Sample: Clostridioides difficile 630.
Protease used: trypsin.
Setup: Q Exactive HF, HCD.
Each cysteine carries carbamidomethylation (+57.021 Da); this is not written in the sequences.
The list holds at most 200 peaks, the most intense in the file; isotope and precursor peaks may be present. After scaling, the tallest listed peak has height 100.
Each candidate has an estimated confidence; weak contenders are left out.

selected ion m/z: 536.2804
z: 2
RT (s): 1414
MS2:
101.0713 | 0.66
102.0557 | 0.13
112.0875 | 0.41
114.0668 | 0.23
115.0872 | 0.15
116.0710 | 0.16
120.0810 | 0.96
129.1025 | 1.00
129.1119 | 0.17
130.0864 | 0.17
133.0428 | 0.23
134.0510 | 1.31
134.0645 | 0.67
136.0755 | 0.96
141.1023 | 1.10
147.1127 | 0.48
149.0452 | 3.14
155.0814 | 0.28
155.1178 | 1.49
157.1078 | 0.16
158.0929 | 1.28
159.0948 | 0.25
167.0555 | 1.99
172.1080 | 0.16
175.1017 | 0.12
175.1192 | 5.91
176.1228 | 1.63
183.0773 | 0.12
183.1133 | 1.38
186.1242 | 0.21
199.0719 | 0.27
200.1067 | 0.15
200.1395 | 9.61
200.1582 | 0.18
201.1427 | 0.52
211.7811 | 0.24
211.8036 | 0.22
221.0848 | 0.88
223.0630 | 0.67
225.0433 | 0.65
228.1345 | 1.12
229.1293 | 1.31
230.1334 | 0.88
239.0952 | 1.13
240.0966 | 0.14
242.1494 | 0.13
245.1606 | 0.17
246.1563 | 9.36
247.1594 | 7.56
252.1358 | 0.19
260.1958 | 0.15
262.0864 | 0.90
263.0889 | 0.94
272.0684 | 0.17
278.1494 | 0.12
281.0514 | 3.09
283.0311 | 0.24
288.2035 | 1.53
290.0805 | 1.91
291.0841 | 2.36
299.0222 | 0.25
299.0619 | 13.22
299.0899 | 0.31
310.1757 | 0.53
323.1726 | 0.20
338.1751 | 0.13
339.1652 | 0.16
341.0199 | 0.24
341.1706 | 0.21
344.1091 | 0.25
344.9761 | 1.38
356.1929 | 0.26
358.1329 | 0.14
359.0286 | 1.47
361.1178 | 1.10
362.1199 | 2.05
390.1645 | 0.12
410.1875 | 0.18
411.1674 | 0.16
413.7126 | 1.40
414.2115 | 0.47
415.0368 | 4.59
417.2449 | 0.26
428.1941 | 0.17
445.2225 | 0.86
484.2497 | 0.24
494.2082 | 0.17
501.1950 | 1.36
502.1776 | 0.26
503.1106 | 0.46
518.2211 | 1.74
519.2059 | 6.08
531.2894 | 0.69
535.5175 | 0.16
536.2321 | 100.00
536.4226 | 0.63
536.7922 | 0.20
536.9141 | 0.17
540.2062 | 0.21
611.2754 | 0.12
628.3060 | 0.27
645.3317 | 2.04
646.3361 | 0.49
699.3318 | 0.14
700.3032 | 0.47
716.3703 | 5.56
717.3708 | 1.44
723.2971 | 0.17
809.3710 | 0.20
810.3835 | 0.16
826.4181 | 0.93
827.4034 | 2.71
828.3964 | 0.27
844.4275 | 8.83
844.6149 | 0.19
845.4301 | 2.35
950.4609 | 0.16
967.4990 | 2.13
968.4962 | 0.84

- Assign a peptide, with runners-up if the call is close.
  NIQANNELR
Chance of being right: 0.99
Other candidates: none in contention

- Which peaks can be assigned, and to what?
  101.07 Q immonium, 102.06 E immonium, 112.09 R-NH3 immonium, 129.11 R immonium, 157.11 y1-H2O, 158.09 y1-NH3, 159.09 y1-NH3 iso1, 175.12 y1, 176.12 y1 iso1, 200.14 a2, 201.14 a2 iso1, 228.13 b2, 288.20 y2, 323.17 y5++, 339.17 b3-NH3, 356.19 b3, 413.71 y7-H2O++, 414.21 y7-H2O++ iso1, 417.24 y3, 531.29 y4, 628.31 y5-NH3, 645.33 y5, 646.34 y5 iso1, 716.37 y6, 717.37 y6 iso1, 826.42 y7-H2O, 827.40 y7-NH3, 844.43 y7, 845.43 y7 iso1

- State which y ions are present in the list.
  y1, y2, y3, y4, y5, y6 and y7.

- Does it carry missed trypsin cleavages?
  Missed sites: 0.

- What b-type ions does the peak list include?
  b2 and b3.